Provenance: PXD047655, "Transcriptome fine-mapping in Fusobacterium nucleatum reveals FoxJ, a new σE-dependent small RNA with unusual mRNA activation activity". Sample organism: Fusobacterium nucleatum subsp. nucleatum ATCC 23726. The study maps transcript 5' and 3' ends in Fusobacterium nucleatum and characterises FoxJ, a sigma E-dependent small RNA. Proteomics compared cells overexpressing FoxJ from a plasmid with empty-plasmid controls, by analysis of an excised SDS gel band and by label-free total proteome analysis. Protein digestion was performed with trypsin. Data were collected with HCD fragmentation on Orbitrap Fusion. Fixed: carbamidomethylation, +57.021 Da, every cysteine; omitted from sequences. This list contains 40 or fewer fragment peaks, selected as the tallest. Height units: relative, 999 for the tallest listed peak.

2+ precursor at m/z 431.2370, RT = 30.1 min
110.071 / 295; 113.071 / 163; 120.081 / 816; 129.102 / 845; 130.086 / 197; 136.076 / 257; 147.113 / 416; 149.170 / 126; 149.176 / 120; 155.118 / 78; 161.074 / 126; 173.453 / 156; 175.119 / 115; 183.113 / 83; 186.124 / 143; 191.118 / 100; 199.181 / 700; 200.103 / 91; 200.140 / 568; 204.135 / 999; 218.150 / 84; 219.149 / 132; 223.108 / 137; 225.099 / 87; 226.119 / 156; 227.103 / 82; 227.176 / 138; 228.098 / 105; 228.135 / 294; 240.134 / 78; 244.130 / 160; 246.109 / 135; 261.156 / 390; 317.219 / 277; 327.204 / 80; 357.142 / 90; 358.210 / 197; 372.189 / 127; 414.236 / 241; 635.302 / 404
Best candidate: LLSGTENK
Est. probability: 0.90
PTMs: none | Formula: C36H64N10O14 | Calculated monoisotopic mass: 860.4603 Da | Precursor error: -1.0 ppm | Share of listed intensity explained: 37% | Backbone bonds with an ion: 3 of 7 | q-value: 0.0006 | Source protein: Glycerol-3-phosphate acyltransferase (plsY, Q8RFY9) | Residues: 184-191 | Taxon: Fusobacterium nucleatum
Peak identities: y1-H2O+ (129.102); y1-NH3+ (130.086); y1+ (147.113); a2+ (199.181); b2+ (227.176); internal-SGT-H2O (228.098); y2-NH3+ (244.130); internal-SGT (246.109); y2+ (261.156); y3-H2O+ (372.189); y6+ (635.302)